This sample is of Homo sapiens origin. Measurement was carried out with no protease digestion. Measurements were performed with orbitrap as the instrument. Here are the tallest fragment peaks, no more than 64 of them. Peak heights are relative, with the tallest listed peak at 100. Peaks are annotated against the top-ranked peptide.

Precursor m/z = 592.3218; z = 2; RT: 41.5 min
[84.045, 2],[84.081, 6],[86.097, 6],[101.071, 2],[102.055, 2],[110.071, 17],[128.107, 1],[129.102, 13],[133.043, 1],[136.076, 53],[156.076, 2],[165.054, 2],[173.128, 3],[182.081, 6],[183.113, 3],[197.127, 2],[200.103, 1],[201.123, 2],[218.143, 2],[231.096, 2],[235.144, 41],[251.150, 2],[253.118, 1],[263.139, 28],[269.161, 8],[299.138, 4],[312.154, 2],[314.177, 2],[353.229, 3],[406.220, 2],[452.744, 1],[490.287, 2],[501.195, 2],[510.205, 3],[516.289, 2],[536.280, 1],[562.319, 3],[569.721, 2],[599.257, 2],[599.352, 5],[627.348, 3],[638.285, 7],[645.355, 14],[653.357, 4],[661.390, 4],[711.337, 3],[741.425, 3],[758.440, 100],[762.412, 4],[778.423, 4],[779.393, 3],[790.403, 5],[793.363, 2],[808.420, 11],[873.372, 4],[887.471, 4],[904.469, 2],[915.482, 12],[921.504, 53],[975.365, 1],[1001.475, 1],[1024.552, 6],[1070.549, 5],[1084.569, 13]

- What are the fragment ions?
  {"y_2 +HL": 269.161, "y_3 +H": 406.220, "y_4 +R": 562.319, "y_5 +V": 661.390, "y_6 +P": 758.440, "y_7 +Y": 921.504, "y_8 +Y": 1084.569, "b_2 +VY": 263.139, "b_6": 778.423, "b_7 +H": 915.482, "y_2-H2O": 251.150, "y_7-NH3++": 452.744, "a_2": 235.144, "PV internal": 197.127, "PVR internal": 353.229, "PVRH internal": 490.287, "YPVR internal": 516.289, "PVRHH internal": 627.348, "imm. L/I": 86.097, "imm. H": 110.071, "imm. Y": 136.076}

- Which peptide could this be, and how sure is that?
  1) VYYPVRHHL, probability 0.99

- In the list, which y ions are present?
  y2, y3, y4, y5, y6, y7 and y8.